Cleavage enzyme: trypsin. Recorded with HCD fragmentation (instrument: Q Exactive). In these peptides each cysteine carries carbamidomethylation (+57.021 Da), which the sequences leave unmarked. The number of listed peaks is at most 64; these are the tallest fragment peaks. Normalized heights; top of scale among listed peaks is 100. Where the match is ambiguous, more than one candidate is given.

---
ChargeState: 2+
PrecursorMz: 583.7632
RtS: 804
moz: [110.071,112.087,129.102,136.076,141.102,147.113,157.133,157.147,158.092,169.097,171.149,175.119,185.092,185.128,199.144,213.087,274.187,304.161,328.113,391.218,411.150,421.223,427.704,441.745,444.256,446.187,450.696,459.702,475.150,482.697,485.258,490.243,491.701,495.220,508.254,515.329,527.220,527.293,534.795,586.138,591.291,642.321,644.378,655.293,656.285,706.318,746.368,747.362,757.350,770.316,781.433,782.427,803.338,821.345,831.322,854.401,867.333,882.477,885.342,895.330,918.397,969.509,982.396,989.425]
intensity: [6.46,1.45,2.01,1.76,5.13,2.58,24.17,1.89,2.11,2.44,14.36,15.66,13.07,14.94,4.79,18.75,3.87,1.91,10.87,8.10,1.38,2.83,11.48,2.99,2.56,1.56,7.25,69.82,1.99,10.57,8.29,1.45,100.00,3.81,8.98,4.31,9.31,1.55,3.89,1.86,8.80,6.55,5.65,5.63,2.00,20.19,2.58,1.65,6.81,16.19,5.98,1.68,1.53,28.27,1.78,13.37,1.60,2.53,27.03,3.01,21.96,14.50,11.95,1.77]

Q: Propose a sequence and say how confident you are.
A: IAPDDM(+15.99)SM(+15.99)VR
Confidence in the match: secure

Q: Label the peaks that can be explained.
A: [(112.087, "imm(R-NH3)"), (141.102, "internal AP-CO"), (157.133, "a(2)"), (158.092, "y(1)-NH3"), (169.097, "internal AP"), (175.119, "y(1)"), (185.092, "internal PD-CO"), (185.128, "b(2)"), (213.087, "internal PD"), (274.187, "y(2)"), (328.113, "internal PDD"), (421.223, "y(3)"), (444.256, "y(4)-CH4SO"), (459.702, "y(8)-CH4SO^2"), (475.150, "internal PDDM(+15.99)"), (482.697, "y(8)-H2O^2"), (490.243, "y(4)-H2O"), (491.701, "y(8)^2"), (495.220, "y(9)-CH4SO^2"), (508.254, "y(4)"), (527.220, "y(9)^2"), (591.291, "y(5)-CH4SO"), (655.293, "y(5)"), (706.318, "y(6)-CH4SO"), (770.316, "y(6)"), (821.345, "y(7)-CH4SO"), (867.333, "y(7)-H2O"), (885.342, "y(7)"), (918.397, "y(8)-CH4SO"), (982.396, "y(8)")]